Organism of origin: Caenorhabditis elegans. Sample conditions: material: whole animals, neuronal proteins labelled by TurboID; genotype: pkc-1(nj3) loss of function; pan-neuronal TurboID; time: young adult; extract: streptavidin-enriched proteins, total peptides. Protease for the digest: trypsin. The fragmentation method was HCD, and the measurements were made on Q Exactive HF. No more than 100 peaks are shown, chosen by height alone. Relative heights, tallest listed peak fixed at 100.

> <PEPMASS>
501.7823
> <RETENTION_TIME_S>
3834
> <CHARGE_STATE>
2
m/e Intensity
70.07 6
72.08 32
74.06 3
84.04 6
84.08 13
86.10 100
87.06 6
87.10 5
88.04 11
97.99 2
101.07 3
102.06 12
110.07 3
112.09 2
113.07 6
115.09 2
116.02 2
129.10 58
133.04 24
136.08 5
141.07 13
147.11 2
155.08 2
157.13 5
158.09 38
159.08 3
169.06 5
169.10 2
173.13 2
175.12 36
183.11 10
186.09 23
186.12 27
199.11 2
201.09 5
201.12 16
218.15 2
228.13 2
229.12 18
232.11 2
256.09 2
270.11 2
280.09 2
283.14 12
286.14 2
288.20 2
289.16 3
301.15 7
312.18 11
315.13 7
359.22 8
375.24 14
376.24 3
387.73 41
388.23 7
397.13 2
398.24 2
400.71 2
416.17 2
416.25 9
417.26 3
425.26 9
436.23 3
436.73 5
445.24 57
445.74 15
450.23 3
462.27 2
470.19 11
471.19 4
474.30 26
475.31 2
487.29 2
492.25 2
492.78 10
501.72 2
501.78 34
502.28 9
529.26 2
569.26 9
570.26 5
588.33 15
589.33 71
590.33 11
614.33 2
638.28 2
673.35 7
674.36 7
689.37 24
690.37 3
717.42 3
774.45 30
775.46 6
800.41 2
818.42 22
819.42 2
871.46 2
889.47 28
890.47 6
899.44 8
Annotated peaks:
- 72.08: V immonium
- 84.08: K-17 immonium
- 86.10: L/I immonium
- 87.10: L/I immonium iso1
- 88.04: D immonium
- 112.09: R-17 immonium
- 158.09: y1-17
- 175.12: y1
- 186.12: internal GK
- 199.11: b4-17^2
- 201.12: a2
- 229.12: b2
- 286.14: b3
- 288.20: y2
- 301.15: internal DGK
- 359.22: y6^2
- 375.24: y3
- 376.24: y3 iso1
- 387.73: y7^2
- 388.23: y7^2 iso1
- 436.23: y8-18^2
- 436.73: y8-17^2
- 445.24: y8^2
- 445.74: y8^2 iso1
- 474.30: y4
- 475.31: y4 iso1
- 492.78: p-18^2
- 501.78: p^2
- 502.28: p^2 iso1
- 529.26: b5
- 589.33: y5
- 590.33: y5 iso1
- 717.42: y6
- 774.45: y7
- 775.46: y7 iso1
- 871.46: y8-18
- 889.47: y8
- 890.47: y8 iso1
First choice: IDGKDVSIR
ID confidence: secure
Modifications: none; Chemical formula: C42H75N13O15; Monoisotopic mass: 1001.5506 Da; Intensity explained: 63%; Backbone bonds with an ion: 8 of 8; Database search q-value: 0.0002; From protein: Methylcrotonoyl-CoA carboxylase subunit alpha, mitochondrial (mccc-1, O45430); Position in protein: 513-521; Measured neutral mass: 1001.550 Da; Residues the ladder does not order: none
Another precursor seems to contribute: NAETYLHR (2+, m/z 502.25): b2 186.09, y2 312.18, b3 315.13, b4 416.17, y3 425.26, y4 588.33, y5 689.37, y6 818.42